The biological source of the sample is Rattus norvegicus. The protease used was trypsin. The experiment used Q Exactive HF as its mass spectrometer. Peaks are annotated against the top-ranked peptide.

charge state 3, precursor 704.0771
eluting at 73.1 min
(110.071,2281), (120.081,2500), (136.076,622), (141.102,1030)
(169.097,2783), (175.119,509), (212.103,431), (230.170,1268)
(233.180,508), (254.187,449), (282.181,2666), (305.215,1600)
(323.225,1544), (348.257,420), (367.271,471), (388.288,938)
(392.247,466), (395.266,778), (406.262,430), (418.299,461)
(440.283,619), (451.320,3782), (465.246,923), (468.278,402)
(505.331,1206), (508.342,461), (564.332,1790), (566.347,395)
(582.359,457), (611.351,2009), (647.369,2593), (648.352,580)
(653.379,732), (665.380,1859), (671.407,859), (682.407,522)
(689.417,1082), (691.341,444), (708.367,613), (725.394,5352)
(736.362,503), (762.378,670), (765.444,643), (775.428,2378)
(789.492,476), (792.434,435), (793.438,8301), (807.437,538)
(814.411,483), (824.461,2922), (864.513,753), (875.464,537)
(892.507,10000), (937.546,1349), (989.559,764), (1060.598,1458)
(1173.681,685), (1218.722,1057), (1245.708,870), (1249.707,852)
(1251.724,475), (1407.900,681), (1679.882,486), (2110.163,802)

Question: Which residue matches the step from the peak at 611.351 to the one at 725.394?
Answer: Subtraction gives 114.043, which matches the residue mass of asparagine (N) (114.043).

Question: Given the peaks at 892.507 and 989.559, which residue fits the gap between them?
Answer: A gap of 97.052 fits proline (P), residue mass 97.053.

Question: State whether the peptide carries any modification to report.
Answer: Yes. Modification list: a TMTpro tag on the N-terminus, carbamidomethylation on C13 and a TMTpro tag on K14.

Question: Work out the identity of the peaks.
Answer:
m/z 451.320: y1 +K(+304.21)
m/z 611.351: y2 +C(+57.02)
m/z 725.394: y3 +N
m/z 824.461: y4 +V
m/z 937.546: y5 +L
m/z 1218.722: y8 +PAL
m/z 406.262: b1 +(+304.21)-T
m/z 564.332: b3 +SA
m/z 665.380: b4 +T
m/z 793.438: b5 +Q
m/z 892.507: b6 +V
m/z 989.559: b7 +P
m/z 1060.598: b8 +A
m/z 1173.681: b9 +L
m/z 708.367: y3-NH3
m/z 807.437: y4-NH3
m/z 765.444: y11-NH3++
m/z 647.369: b4-H2O
m/z 775.428: b5-H2O
m/z 864.513: a6
m/z 141.102: int PA-CO
m/z 169.097: int PA
m/z 282.181: int PAL
m/z 395.266: int PALL
m/z 305.215: intact tag

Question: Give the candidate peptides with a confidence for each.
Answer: (+304.21)-TSATQVPALLVNC(+57.02)K(+304.21)
How sure: 0.99
Also possible: none found

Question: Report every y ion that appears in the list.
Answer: y1, y2, y3, y4, y5 and y8.

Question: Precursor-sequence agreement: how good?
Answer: theoretical_mz=704.0777; error=-0.9 ppm.

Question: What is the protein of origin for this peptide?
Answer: Nuclear receptor interacting protein 2 (Nrip2, A0A8I6APM8), residues 100 to 113.

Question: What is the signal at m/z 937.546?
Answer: What appears at m/z 937.546 is y5, namely the last 5 residues (LVNCK), charge 1+.